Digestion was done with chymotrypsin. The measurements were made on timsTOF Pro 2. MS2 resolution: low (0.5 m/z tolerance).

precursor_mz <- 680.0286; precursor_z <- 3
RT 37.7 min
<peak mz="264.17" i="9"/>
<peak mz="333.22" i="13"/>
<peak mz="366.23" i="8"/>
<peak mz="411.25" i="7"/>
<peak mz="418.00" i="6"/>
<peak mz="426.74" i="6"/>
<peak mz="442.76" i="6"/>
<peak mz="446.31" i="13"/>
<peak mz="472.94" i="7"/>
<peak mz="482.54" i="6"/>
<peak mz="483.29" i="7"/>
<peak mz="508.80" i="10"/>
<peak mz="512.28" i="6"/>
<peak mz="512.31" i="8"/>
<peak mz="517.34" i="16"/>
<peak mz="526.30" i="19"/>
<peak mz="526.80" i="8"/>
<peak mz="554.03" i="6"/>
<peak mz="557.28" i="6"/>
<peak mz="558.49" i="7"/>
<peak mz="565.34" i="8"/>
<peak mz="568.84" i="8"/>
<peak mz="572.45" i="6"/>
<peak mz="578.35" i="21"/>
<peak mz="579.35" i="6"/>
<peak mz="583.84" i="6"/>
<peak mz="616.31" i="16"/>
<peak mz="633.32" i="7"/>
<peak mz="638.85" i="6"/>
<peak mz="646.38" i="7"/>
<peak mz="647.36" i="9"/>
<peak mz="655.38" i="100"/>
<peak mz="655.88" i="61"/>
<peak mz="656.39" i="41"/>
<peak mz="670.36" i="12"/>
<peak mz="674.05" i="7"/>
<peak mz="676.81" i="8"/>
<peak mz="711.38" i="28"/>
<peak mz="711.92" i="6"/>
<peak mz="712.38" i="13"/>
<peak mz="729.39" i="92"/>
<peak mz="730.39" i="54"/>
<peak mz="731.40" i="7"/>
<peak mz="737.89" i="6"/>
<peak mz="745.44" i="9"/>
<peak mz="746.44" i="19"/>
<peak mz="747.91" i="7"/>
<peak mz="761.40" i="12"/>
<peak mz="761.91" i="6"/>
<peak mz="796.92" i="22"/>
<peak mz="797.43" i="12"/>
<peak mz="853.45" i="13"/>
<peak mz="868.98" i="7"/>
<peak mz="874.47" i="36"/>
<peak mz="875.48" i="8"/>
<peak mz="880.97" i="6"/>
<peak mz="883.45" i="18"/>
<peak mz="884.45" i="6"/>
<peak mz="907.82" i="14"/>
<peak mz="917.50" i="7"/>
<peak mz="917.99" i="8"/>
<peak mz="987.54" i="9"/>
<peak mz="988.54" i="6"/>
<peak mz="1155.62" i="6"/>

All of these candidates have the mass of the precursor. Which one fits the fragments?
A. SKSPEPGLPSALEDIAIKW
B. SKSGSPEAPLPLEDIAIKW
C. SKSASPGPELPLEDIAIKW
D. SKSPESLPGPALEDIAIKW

D - SKSPESLPGPALEDIAIKW. Number of matched b and y ions: 12 for A, 13 for B, 14 for C and 19 for D.

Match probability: 99%
Ion assignments:
333.22 → y2
446.31 → y3
512.31 → b5-NH3
517.34 → y4
526.30 → b11++
578.35 → y10++
616.31 → b6
646.38 → y12-H2O++
647.36 → b13++
655.38 → y12++
711.38 → b7-H2O
711.92 → y13++
729.39 → b7
730.39 → b7 iso1
745.44 → y6
746.44 → y14-H2O++
761.40 → b15++
796.92 → b16++
853.45 → b17++
874.47 → y7
875.48 → y7 iso1
883.45 → b9
884.45 → b9 iso1
917.50 → b18++
987.54 → y8
988.54 → y8 iso1
1155.62 → y10